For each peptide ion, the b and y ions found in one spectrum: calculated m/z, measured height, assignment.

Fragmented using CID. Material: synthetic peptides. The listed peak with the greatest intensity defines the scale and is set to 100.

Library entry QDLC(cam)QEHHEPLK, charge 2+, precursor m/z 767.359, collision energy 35
357.250 (47%) = y3;
486.292 (13%) = y4;
589.238 (20%) = b9²⁺;
623.351 (20%) = y5;
637.765 (7%) = b10²⁺;
645.817 (100%) = y10²⁺;
694.307 (27%) = b11²⁺;
703.330 (27%) = y11²⁺;
760.410 (40%) = y6;
889.453 (7%) = y7;
911.368 (7%) = b7;
1048.427 (7%) = b8;
1177.542 (20%) = y9

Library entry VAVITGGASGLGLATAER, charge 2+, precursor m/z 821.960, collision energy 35
270.181 (7%) = b3;
304.162 (5%) = y2;
375.199 (13%) = y3;
383.265 (6%) = b4;
476.246 (42%) = y4;
484.313 (11%) = b5;
523.285 (4%) = y11²⁺;
541.334 (7%) = b6;
547.283 (47%) = y5;
551.796 (2%) = y12²⁺;
580.307 (6%) = y13²⁺;
598.356 (7%) = b7;
630.831 (10%) = y14²⁺;
660.367 (23%) = y6;
669.393 (28%) = b8;
687.373 (33%) = y15²⁺;
717.389 (100%) = y7;
736.907 (12%) = y16²⁺;
756.425 (34%) = b9;
772.426 (6%) = y17²⁺;
813.446 (13%) = b10;
830.473 (22%) = y8;
887.495 (66%) = y9;
926.531 (52%) = b11;
974.527 (72%) = y10;
983.552 (19%) = b12;
1045.564 (20%) = y11;
1096.636 (30%) = b13;
1102.585 (33%) = y12;
1159.607 (63%) = y13;
1167.673 (32%) = b14;
1260.654 (46%) = y14;
1268.721 (11%) = b15;
1339.758 (5%) = b16;
1373.738 (7%) = y15;
1468.801 (7%) = b17

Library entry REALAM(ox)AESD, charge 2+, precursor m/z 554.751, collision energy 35
221.077 (35%) = y2;
286.151 (1%) = b2;
344.676 (4%) = b6²⁺;
350.119 (6%) = y3;
357.188 (5%) = b3;
380.195 (11%) = b7²⁺;
421.157 (14%) = y4;
444.716 (33%) = b8²⁺;
470.272 (24%) = b4;
488.232 (95%) = b9²⁺;
541.309 (15%) = b5;
568.192 (10%) = y5;
639.229 (14%) = y6;
688.345 (41%) = b6;
752.313 (3%) = y7;
759.382 (27%) = b7;
823.350 (2%) = y8;
888.424 (100%) = b8;
975.456 (3%) = b9

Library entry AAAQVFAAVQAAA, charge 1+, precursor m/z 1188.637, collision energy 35
441.246 (2%) = b5;
588.314 (2%) = b6;
659.351 (8%) = b7;
730.388 (14%) = b8;
829.457 (35%) = b9;
957.515 (19%) = b10;
1028.552 (98%) = b11;
1099.589 (100%) = b12;
1117.600 (1%) = y12

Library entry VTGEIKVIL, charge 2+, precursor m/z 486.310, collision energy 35
201.123 (33%) = b2;
245.186 (13%) = y2;
258.145 (1%) = b3;
344.254 (2%) = y3;
357.742 (1%) = y6²⁺;
364.221 (3%) = b7²⁺;
386.252 (2%) = y7²⁺;
387.187 (16%) = b4;
420.763 (57%) = b8²⁺;
436.776 (11%) = y8²⁺;
472.349 (20%) = y4;
500.271 (13%) = b5;
585.433 (23%) = y5;
628.366 (4%) = b6;
714.476 (5%) = y6;
727.435 (41%) = b7;
771.497 (100%) = y7;
840.519 (82%) = b8;
872.545 (11%) = y8

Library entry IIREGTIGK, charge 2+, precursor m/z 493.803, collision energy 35
147.113 (7%) = y1;
204.134 (46%) = y2;
227.175 (4%) = b2;
317.218 (12%) = y3;
380.719 (9%) = y7²⁺;
383.277 (14%) = b3;
418.266 (5%) = y4;
420.751 (1%) = b8²⁺;
437.261 (19%) = y8²⁺;
475.287 (30%) = y5;
512.319 (15%) = b4;
569.341 (6%) = b5;
604.330 (14%) = y6;
670.388 (28%) = b6;
760.431 (31%) = y7;
783.472 (100%) = b7;
840.494 (67%) = b8;
873.515 (5%) = y8

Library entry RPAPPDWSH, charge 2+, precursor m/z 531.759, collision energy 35
156.077 (16%) = y1;
243.109 (11%) = y2;
254.161 (15%) = b2;
317.669 (3%) = b6²⁺;
325.198 (10%) = b3;
369.664 (2%) = y6²⁺;
405.182 (4%) = y7²⁺;
410.709 (11%) = b7²⁺;
422.251 (3%) = b4;
429.188 (38%) = y3;
453.709 (7%) = y8²⁺;
454.225 (5%) = b8²⁺;
519.304 (3%) = b5;
544.215 (1%) = y4;
634.331 (100%) = b6;
641.268 (4%) = y5;
738.321 (17%) = y6;
809.358 (13%) = y7;
820.410 (27%) = b7;
906.410 (6%) = y8;
907.442 (61%) = b8

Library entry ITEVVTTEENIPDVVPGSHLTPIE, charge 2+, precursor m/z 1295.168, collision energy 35
542.318 (1%) = b5;
709.388 (2%) = y6;
853.441 (2%) = y8;
873.456 (1%) = b8;
950.494 (100%) = y9;
1002.499 (2%) = b9;
1024.513 (1%) = y19²⁺;
1049.563 (25%) = y10;
1116.542 (14%) = b10;
1148.631 (3%) = y11;
1165.100 (1%) = b22²⁺;
1229.626 (54%) = b11;
1263.658 (3%) = y12;
1360.711 (95%) = y13;
1473.795 (6%) = y14;
1540.774 (10%) = b14;
1587.838 (6%) = y15;
1639.843 (32%) = b15;
1716.880 (4%) = y16;
1845.923 (2%) = y17;
1946.971 (2%) = y18

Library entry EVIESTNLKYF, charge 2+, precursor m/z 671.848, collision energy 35
229.118 (11%) = b2;
329.150 (100%) = y2;
342.202 (7%) = b3;
457.245 (73%) = y3;
471.245 (10%) = b4;
501.251 (4%) = y8²⁺;
507.777 (7%) = b9²⁺;
558.277 (47%) = b5;
570.329 (16%) = y4;
589.309 (44%) = b10²⁺;
607.327 (1%) = y10²⁺;
659.325 (2%) = b6;
684.372 (16%) = y5;
773.368 (7%) = b7;
785.419 (20%) = y6;
872.451 (52%) = y7;
886.452 (57%) = b8;
1001.494 (44%) = y8;
1014.547 (94%) = b9;
1114.578 (33%) = y9;
1177.610 (42%) = b10

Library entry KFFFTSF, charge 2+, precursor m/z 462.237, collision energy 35
166.086 (70%) = y1;
253.118 (38%) = y2;
276.171 (13%) = b2;
336.181 (2%) = b5²⁺;
354.166 (21%) = y3;
379.697 (26%) = b6²⁺;
423.239 (42%) = b3;
501.234 (38%) = y4;
570.307 (22%) = b4;
648.303 (17%) = y5;
671.355 (42%) = b5;
758.387 (100%) = b6

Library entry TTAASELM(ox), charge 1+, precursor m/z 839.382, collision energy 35
279.137 (24%) = y2;
345.177 (6%) = b4;
408.180 (9%) = y3;
432.209 (2%) = b5;
495.212 (48%) = y4;
561.251 (48%) = b6;
566.249 (33%) = y5;
637.286 (59%) = y6;
674.336 (100%) = b7;
738.334 (2%) = y7

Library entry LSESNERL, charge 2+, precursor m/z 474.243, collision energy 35
201.123 (36%) = b2;
266.148 (1%) = y4²⁺;
288.203 (13%) = y2;
330.166 (6%) = b3;
374.185 (11%) = y6²⁺;
408.696 (31%) = b7²⁺;
417.198 (34%) = b4;
531.289 (22%) = y4;
618.321 (59%) = y5;
660.284 (1%) = b6;
747.363 (100%) = y6;
816.385 (8%) = b7;
834.395 (34%) = y7